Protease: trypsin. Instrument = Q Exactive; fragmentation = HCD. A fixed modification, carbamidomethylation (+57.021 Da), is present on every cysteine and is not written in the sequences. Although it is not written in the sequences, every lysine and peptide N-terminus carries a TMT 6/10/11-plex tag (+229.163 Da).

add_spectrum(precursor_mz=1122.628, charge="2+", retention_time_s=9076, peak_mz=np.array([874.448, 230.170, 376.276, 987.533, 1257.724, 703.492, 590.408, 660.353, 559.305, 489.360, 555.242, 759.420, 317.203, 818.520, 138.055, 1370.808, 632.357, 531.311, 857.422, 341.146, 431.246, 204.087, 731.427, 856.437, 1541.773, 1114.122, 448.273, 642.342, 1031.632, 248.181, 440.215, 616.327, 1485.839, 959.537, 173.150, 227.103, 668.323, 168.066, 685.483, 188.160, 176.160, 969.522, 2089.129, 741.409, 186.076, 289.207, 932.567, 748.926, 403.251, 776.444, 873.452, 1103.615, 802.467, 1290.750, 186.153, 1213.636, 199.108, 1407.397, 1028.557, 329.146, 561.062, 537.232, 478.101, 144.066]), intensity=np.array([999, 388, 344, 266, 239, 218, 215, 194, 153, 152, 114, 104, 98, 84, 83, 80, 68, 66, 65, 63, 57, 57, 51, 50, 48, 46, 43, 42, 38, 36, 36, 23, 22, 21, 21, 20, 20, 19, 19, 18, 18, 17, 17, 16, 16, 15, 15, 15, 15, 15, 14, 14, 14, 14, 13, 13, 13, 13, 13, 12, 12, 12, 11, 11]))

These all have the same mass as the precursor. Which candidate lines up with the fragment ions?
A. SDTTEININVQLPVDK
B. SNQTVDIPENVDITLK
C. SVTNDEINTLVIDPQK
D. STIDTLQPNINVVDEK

The answer is B.

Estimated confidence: 0.99
Annotated peaks: int(PE-CO) 199.108, int(PE) 227.103, intact tag 230.170, a1 289.207, b1 317.203, int(NVD) 329.146, int(PEN) 341.146, y1 376.276, a2 403.251, b2 431.246, int(PENV) 440.215, y2 489.360, a3 531.311, int(PENVD) 555.242, b3 559.305, y3 590.408, a4 632.357, b4-H2O 642.342, b4 660.353, int(PENVDI) 668.323, y4-H2O 685.483, y4 703.492, a5 731.427, b5-H2O 741.409, b5 759.420, y5 818.520, b6-H2O 856.437, b6-NH3 857.422, b6 874.448, a7 959.537, b7-H2O 969.522, b7 987.533, y7 1031.632, precursor-NH3++ 1114.122, b9 1213.636, y9 1257.724, y10 1370.808, y11 1485.839, b12 1541.773